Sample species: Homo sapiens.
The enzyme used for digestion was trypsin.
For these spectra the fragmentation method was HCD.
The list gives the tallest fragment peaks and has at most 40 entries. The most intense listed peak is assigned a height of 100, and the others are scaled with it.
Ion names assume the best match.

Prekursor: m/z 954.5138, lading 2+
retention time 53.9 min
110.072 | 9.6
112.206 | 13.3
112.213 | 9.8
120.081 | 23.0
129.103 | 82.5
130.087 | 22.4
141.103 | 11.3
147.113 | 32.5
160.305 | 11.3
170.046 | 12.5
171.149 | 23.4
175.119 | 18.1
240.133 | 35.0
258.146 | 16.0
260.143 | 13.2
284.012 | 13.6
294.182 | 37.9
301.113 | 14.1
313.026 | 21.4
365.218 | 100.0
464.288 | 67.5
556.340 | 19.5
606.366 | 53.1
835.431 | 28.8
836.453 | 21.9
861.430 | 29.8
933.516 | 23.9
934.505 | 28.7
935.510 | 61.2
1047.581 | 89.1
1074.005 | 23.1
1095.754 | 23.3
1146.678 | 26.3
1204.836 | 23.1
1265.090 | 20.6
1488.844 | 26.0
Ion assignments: y_1 +K = 147.113, y_2 +F = 294.182, y_3 +A = 365.218, y_4 +V = 464.288, y_6 +AA = 606.366, y_8 +NN(+0.98) = 835.431, y_9 +V = 934.505, y_10 +L = 1047.581, b_2 +KE = 258.146, y_1-H2O = 129.103, y_1-NH3 = 130.087, b_2-H2O = 240.133, NN(+0.98)A internal = 301.113, immonium F = 120.081
Best hit: KEYGGLNVLVNN(+0.98)AAVAFK
P(correct): 90%
Other possibilities: KEYGGLNVLVN(+0.98)NAAVAFK, 10%
The site of the modification is ambiguous.
Modified residues: deamidation on N12 | Elemental formula: C87H138N22O26 | Precursor mass error: -1.2 ppm | Matched intensity: 58% | Cleavages seen: 9 of 17 | Protein: Carbonyl reductase [NADPH] 3 (CBR3, O75828) | Protein positions: 79-96